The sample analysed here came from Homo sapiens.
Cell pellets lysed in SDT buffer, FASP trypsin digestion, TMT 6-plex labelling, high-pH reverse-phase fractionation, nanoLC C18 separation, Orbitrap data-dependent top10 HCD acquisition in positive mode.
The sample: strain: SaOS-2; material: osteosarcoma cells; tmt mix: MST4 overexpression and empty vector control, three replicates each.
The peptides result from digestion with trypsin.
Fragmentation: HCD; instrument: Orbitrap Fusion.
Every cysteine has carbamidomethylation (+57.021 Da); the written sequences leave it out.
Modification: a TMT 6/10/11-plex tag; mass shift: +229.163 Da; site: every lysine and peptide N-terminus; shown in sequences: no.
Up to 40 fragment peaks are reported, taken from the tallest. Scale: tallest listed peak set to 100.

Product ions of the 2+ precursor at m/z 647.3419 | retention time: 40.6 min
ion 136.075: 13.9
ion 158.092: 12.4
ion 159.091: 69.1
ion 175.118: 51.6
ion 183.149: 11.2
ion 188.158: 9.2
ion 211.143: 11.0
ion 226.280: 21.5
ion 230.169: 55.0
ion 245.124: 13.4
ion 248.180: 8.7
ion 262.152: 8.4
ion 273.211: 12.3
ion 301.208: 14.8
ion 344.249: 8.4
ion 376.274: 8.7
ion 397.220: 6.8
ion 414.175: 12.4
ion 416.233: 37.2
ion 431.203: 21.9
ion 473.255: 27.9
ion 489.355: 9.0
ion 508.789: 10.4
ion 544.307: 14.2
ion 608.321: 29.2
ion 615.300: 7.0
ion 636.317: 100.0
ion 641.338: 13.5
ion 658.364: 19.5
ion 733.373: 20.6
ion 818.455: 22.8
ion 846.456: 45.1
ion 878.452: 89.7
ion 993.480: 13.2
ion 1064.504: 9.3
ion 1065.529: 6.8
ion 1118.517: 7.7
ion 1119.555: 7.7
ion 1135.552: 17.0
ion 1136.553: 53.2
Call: ADGYPIWSR
Certainty: 0.99
Elemental formula: C57[13C]4H89N14[15N]O16; Calculated monoisotopic mass: 1292.6716 Da; Mass error: -1.8 ppm; Explained intensity: 78%; Bonds covered: 8 of 8; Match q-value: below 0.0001; Measured neutral mass: 1292.669 Da
Fragment matches: 175.118: y1 +R; 262.152: y2 +S; 658.364: y5 +PIW; 878.452: y7 +GY; 993.480: y8 +D; 301.208: b1 +A; 416.233: b2 +D; 473.255: b3 +G; 636.317: b4 +Y; 733.373: b5 +P; 846.456: b6 +I; 1119.555: b8 +WS; 158.092: y1-17; 245.124: y2-17; 431.203: y3-17; 641.338: y5-17; 273.211: a1; 608.321: a4; 818.455: a6; 183.149: internal PI-28; 211.143: internal PI; 397.220: internal PIW; 136.075: Y immonium; 159.091: W immonium; 230.169: tag ion